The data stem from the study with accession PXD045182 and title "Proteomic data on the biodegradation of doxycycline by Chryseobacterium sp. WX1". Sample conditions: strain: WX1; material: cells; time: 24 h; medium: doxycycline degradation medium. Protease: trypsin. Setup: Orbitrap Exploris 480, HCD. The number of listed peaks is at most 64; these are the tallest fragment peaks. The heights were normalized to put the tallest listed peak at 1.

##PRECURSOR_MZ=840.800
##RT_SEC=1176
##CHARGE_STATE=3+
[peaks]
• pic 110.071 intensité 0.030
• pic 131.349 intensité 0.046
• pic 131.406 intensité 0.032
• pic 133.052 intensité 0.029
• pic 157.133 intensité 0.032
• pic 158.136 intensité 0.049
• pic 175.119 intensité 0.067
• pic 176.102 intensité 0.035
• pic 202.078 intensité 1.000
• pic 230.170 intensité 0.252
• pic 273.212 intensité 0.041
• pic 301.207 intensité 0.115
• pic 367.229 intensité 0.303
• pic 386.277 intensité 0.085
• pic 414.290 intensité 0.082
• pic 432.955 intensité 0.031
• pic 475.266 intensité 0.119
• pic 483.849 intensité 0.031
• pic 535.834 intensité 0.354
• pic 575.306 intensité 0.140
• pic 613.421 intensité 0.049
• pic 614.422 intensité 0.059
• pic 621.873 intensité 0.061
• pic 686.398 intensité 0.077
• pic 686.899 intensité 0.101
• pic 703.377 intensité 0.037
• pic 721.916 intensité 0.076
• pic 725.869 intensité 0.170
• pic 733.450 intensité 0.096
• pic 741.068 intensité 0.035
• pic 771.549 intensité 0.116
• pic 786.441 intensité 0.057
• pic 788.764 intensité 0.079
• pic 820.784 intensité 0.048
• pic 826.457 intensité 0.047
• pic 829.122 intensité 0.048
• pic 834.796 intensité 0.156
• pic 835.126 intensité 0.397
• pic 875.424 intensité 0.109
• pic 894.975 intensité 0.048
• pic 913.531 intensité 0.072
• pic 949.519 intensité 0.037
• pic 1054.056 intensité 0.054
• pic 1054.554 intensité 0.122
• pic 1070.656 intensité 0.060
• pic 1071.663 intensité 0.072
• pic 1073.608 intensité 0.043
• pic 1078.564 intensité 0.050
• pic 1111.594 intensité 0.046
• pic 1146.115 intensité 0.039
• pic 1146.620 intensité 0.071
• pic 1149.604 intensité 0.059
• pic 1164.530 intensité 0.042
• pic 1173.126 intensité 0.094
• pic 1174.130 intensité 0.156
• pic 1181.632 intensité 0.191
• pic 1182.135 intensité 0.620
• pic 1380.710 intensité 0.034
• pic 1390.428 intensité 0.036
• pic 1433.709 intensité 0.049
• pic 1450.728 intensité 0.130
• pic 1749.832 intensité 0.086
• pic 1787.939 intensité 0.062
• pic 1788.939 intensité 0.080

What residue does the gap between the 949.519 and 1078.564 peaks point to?
The step is 129.045; glutamate (E) has residue mass 129.043 and matches it.

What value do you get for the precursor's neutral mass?
2519.378 Da, i.e. (m/z − 1.00728) × 3.

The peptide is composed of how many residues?
A total of 17 residues.

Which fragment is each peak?
y1 (175.119), cleaved tag (230.170), a1 (273.212), b1 (301.207), y4(2+) (367.229), b3(2+) (386.277), b2 (414.290), y6(2+) (475.266), b6(2+) (535.834), y8(2+) (575.306), b8(2+) (621.873), b9(2+) (686.398), b9(2+) isotope (686.899), ETDK(tmt) internal (703.377), b10(2+) (721.916), y11(2+) (725.869), y4 (733.450), b3 (771.549), b11(2+) (786.441), precursor-H2O(3+) (834.796), precursor-NH3(3+) (835.126), y14(2+) (875.424), y6 (949.519), y15(2+) (1054.056), y15(2+) isotope (1054.554), b6 (1070.656), b6 isotope (1071.663), y7 (1078.564), y8 (1149.604), y11-NH3 (1433.709), y11 (1450.728), y14 (1749.832), b13 (1787.939), b13 isotope (1788.939)

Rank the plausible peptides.
(tmt)-AIK(tmt)PSDATEAETDK(tmt)NSR, probability 0.99

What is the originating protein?
Periplasmic chaperone PpiD (EU348_13335, A0A411DP82, Chryseobacterium indologenes), residues 464 to 480.

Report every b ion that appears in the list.
b1, b2, b3, b6, b8, b9, b10, b11 and b13.

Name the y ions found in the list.
y1, y4, y6, y7, y8, y11, y14 and y15.

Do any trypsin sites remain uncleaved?
It contains 1, located after K14.